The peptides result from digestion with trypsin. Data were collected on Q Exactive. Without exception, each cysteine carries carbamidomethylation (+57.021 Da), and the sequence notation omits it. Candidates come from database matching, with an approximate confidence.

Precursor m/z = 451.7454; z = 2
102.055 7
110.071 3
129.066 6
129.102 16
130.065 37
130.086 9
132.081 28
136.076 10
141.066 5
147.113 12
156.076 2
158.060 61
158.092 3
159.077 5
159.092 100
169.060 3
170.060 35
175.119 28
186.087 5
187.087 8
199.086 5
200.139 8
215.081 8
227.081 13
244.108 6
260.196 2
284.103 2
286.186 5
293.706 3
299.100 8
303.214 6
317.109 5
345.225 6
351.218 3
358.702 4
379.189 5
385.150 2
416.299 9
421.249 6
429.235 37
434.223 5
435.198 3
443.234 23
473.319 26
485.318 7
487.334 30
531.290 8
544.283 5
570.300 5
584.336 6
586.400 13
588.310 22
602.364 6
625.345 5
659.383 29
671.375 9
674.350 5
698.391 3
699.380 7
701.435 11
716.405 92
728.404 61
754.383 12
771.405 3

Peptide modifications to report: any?
Modifications to report: none.

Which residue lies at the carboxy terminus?
That is lysine (K).

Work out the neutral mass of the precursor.
901.476 Da; that is (m/z − 1.00728) times 2.

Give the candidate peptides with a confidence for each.
WGGEGLRK (99%)

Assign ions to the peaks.
y1 = 147.11, y2 = 303.21, y3 = 416.30, y4 = 473.32, y5 = 602.36, y6 = 659.38, y7 = 716.41, y7++ = 358.70, b2 = 244.11, y1-H2O = 129.10, y1-NH3 = 130.09, y2-NH3 = 286.19, y7-H2O = 698.39, y7-NH3 = 699.38, parent-NH3++ = 443.23, imm E = 102.06, imm W = 159.09

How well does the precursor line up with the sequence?
The m/z calculates to 451.7458, so the error is -0.8 ppm.

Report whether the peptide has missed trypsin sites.
1; cleavage was missed after R7.

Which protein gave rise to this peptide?
Sucrose-phosphate synthase (SHCRBa_014_G09_R_60, A0A059PZW8, Saccharum hybrid), residues 763 to 770 (not unique: other genes encoding it, 4).